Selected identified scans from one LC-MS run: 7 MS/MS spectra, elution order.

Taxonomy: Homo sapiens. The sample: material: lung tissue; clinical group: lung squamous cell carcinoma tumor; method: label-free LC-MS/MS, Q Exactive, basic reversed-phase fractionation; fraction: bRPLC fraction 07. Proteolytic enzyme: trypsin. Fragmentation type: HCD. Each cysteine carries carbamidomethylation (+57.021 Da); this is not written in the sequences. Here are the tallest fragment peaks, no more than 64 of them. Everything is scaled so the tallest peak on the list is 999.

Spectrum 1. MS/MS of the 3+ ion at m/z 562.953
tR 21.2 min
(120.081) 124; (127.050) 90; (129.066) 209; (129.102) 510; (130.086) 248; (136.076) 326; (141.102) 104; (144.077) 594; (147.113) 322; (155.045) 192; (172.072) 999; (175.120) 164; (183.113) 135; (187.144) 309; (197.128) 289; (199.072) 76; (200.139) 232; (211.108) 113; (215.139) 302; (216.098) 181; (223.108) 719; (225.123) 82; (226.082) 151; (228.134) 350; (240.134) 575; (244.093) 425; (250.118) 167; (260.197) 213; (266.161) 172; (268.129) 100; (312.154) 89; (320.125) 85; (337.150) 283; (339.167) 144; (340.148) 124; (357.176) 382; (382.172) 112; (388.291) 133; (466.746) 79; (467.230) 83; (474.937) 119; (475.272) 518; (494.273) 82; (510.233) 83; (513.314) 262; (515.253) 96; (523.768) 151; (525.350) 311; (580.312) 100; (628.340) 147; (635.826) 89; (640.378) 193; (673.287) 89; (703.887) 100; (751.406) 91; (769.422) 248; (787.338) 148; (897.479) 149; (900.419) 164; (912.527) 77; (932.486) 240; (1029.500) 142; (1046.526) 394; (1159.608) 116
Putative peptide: [Carbamyl]-QLNEINYEDHKLK (0.99)
Formula: C73H115N21O25 | Explained intensity: 47% | Species: Homo sapiens | Residues whose order the peaks leave open: L2-E4
Marked peaks: {"129.102": "y(1)-H2O", "130.086": "y(1)-NH3", "136.076": "imm(Y)", "144.077": "a(1)", "147.113": "y(1)", "172.072": "b(1)", "260.197": "y(2)", "268.129": "b(2)-NH3", "339.167": "internal-LNE-H2O", "357.176": "internal-LNE", "382.172": "b(3)-NH3", "388.291": "y(3)", "466.746": "y(7)++", "494.273": "internal-DHKL", "510.233": "b(4)-H2O", "515.253": "y(8)-NH3++", "523.768": "y(8)++", "525.350": "y(4)", "580.312": "y(9)++", "635.826": "y(10)-H2O++", "640.378": "y(5)", "751.406": "y(6)-H2O", "769.422": "y(6)", "900.419": "b(7)-H2O", "932.486": "y(7)", "1029.500": "y(8)-NH3", "1046.526": "y(8)", "1159.608": "y(9)"}

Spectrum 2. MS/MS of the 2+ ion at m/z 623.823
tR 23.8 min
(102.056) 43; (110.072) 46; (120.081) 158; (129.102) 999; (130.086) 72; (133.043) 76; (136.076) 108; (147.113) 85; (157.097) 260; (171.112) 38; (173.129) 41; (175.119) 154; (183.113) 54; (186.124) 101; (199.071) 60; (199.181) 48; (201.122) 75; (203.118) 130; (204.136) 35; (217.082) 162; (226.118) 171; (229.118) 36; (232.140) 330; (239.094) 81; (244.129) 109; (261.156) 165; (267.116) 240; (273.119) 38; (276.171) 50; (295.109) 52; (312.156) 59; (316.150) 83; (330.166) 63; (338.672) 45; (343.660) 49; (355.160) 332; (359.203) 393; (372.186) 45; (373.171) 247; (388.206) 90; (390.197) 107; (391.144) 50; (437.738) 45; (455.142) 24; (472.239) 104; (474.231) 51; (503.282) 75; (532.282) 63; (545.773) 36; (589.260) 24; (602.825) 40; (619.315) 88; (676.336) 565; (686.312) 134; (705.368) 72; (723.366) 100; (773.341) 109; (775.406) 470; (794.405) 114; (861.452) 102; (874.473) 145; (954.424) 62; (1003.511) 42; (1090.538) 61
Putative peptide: [Carbamyl]-LSEVVGSGKDGR (0.99)
Formula: C50H87N17O20 | Explained intensity: 61% | Species: Homo sapiens | Residues whose order the peaks leave open: G8-D10
Marked peaks: {"102.056": "imm(E)", "129.102": "a(1)", "157.097": "b(1)", "175.119": "y(1)", "186.124": "internal-GK", "199.071": "internal-SE-H2O", "201.122": "internal-EV-CO", "217.082": "internal-SE", "226.118": "b(2)-H2O", "229.118": "internal-EV", "232.140": "y(2)", "244.129": "b(2)", "316.150": "internal-SEV", "338.672": "y(7)++", "355.160": "b(3)-H2O", "373.171": "b(3)", "388.206": "y(8)++", "437.738": "y(9)++", "472.239": "b(4)", "532.282": "y(5)", "545.773": "y(11)++", "619.315": "y(6)", "676.336": "y(7)", "775.406": "y(8)", "874.473": "y(9)", "1003.511": "y(10)", "1090.538": "y(11)"}

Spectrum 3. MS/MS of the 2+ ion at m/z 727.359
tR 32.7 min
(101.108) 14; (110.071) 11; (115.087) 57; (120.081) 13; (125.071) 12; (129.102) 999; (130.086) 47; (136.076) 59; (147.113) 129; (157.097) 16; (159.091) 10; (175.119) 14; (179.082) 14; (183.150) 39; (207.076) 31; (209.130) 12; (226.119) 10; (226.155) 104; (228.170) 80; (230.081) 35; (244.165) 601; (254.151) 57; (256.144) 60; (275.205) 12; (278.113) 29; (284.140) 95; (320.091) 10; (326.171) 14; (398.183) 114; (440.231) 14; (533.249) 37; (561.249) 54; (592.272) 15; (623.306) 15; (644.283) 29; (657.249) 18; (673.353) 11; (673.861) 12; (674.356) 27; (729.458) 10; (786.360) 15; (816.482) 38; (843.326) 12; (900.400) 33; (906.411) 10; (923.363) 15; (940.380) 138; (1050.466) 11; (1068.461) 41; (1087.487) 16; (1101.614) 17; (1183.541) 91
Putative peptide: [Carbamyl]-VKPWNYTYDPK (0.99)
Formula: C69H96N16O19 | Explained intensity: 73% | Species: Homo sapiens | Residues whose order the peaks leave open: V1-K2, P3-W4, T7-D9
Marked peaks: {"101.108": "imm(K)", "115.087": "a(1)", "129.102": "y(1)-H2O", "130.086": "y(1)-NH3", "136.076": "imm(Y)", "147.113": "y(1)", "159.091": "imm(W)", "226.155": "y(2)-H2O", "244.165": "y(2)", "254.151": "b(2)-NH3", "326.171": "b(5)-NH3++", "398.183": "internal-PWN", "561.249": "internal-PWNY", "592.272": "y(9)++", "623.306": "y(5)", "786.360": "y(6)", "900.400": "y(7)", "1068.461": "y(8)-H2O", "1183.541": "y(9)"}

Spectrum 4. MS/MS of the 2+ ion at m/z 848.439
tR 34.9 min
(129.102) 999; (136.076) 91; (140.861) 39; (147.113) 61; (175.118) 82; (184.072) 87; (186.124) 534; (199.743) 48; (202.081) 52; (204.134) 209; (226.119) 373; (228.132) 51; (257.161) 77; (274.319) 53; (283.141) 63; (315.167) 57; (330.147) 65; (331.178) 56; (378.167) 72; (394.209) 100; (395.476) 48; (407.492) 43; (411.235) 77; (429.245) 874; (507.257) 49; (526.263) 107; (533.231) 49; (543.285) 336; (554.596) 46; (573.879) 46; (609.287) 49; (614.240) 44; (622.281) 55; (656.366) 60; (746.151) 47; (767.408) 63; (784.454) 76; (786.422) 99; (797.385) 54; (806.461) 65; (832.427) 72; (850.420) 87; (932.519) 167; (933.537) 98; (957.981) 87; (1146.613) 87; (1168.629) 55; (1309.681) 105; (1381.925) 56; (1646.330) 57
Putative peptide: [Carbamyl]-SAGKYDVYLINPQGK (0.99)
Formula: C76H118N20O24 | Explained intensity: 66% | Species: Homo sapiens | Residues whose order the peaks leave open: S1-A2, G3-K4, D6-V7, Y8-L9, P12-Q13
Marked peaks: {"129.102": "y(1)-H2O", "136.076": "imm(Y)", "147.113": "y(1)", "184.072": "b(2)-H2O", "186.124": "y(2)-H2O", "202.081": "b(2)", "204.134": "y(2)", "257.161": "internal-AGK", "283.141": "internal-PQG", "315.167": "y(3)-NH3", "378.167": "internal-YDV", "411.235": "y(4)-H2O", "429.245": "y(4)", "526.263": "y(5)-NH3", "533.231": "b(5)-NH3", "543.285": "y(5)", "656.366": "y(6)", "932.519": "y(8)", "1146.613": "y(10)", "1309.681": "y(11)"}

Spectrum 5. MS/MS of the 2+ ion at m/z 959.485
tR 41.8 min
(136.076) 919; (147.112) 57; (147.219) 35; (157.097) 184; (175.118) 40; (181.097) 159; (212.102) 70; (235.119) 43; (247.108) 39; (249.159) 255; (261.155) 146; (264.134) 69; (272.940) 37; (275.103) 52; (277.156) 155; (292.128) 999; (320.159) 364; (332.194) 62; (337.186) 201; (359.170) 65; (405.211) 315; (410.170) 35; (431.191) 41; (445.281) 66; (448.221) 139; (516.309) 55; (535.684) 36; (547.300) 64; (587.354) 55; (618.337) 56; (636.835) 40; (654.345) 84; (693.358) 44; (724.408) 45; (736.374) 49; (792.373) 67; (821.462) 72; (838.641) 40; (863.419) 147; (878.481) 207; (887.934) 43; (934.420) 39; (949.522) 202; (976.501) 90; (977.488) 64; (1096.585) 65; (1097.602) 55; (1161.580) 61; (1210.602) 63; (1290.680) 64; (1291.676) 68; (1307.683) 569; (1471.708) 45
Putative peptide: [Carbamyl]-LYQYPNFAGPHAALANK (0.99)
Formula: C89H128N24O24 | Explained intensity: 65% | Species: Homo sapiens | Residues whose order the peaks leave open: P5-N6
Marked peaks: {"136.076": "imm(Y)", "147.112": "y(1)", "157.097": "b(1)", "212.102": "internal-PN", "235.119": "internal-PH", "261.155": "y(2)", "264.134": "internal-YQ-CO", "292.128": "internal-YQ", "320.159": "b(2)", "332.194": "y(3)", "359.170": "internal-PNF", "431.191": "b(3)-NH3", "445.281": "y(4)", "448.221": "b(3)", "516.309": "y(5)", "587.354": "y(6)", "654.345": "y(13)++", "724.408": "y(7)", "821.462": "y(8)", "878.481": "y(9)", "949.522": "y(10)", "1096.585": "y(11)", "1307.683": "y(13)"}

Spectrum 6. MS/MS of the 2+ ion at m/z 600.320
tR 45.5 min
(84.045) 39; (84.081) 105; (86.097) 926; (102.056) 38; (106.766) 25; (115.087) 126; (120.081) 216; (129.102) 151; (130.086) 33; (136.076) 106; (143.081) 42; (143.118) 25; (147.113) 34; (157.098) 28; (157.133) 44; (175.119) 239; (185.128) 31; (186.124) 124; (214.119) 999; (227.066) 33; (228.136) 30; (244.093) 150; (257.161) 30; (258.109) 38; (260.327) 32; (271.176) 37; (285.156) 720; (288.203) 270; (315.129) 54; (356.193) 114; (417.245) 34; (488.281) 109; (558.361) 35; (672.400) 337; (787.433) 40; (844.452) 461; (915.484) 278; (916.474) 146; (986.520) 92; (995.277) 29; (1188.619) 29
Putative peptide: [Carbamyl]-GLAAGDAIAEIR (0.99)
Formula: C50H86N16O18 | Explained intensity: 83% | Species: Homo sapiens | Residues whose order the peaks leave open: G1-L2, A7-I8
Marked peaks: {"84.045": "imm(E-H2O)", "86.097": "imm(L/I)", "102.056": "imm(E)", "115.087": "internal-AA-CO", "143.081": "internal-AA", "157.133": "internal-LA-CO", "175.119": "y(1)", "185.128": "internal-LA", "186.124": "a(2)", "214.119": "b(2)", "244.093": "internal-AGD", "257.161": "a(3)", "271.176": "y(2)-NH3", "285.156": "b(3)", "288.203": "y(2)", "315.129": "internal-AAGD", "356.193": "b(4)", "417.245": "y(3)", "488.281": "y(4)", "672.400": "y(6)", "787.433": "y(7)", "844.452": "y(8)", "915.484": "y(9)", "986.520": "y(10)"}

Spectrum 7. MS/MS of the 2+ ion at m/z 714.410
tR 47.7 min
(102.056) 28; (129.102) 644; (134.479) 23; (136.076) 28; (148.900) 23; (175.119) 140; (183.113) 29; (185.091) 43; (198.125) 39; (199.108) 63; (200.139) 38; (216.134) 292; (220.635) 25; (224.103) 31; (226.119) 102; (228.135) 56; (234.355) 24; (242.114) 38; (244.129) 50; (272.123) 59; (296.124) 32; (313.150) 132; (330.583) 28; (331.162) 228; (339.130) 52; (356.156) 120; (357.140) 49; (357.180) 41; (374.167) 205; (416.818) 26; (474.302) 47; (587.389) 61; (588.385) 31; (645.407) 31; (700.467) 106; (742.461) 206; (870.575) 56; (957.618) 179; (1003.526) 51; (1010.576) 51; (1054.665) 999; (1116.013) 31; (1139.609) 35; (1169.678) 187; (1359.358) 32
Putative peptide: [Carbamyl]-SKDPSGLLISVIR (0.90)
Formula: C62H110N18O20 | Explained intensity: 54% | Species: Homo sapiens | Residues whose order the peaks leave open: S1-K2, G6-L7, S10-I12
Marked peaks: {"175.119": "y(1)", "185.091": "internal-PS", "216.134": "internal-KD-CO", "242.114": "b(2)-NH3", "244.129": "internal-KD", "356.156": "b(3)-H2O", "357.140": "b(3)-NH3", "374.167": "b(3)", "474.302": "y(4)", "587.389": "y(5)", "700.467": "y(6)", "870.575": "y(8)", "957.618": "y(9)", "1054.665": "y(10)", "1169.678": "y(11)"}